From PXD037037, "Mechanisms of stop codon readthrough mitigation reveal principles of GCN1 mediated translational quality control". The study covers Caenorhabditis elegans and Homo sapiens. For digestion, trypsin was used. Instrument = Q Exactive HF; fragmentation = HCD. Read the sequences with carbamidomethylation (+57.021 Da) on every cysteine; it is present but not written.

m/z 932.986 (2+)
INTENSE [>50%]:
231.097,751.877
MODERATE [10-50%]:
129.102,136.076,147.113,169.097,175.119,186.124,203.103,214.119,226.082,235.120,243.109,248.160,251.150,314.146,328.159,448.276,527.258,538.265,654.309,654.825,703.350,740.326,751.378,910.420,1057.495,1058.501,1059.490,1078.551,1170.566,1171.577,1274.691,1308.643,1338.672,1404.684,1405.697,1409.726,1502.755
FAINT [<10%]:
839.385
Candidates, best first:
  NVNQAFLNM(ox)QQLSLTK (prob. 0.99)
Backbone bonds with an ion: 8 of 15
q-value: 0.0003
Species: Caenorhabditis elegans
Precursor neutral mass: 1863.957 Da
Stretches of unproven order: N1-V2, F6-L7, N8-L12, S13-L14
Peak annotations: y1-H2O = 129.102; y1 = 147.113; a2 = 186.124; b2 = 214.119; y2 = 248.160; b3 = 328.159; y4 = 448.276; b5 = 527.258; y9 = 1078.551; y12 = 1409.726
Apparently also in the isolation window: TEMPPHLFAVSDEAYR (2+, m/z 931.94): y1 = 175.119; b2 = 231.097; y4 = 538.265; y6 = 740.326; y7 = 839.385; y8 = 910.420; y9 = 1057.495; y12 = 1404.684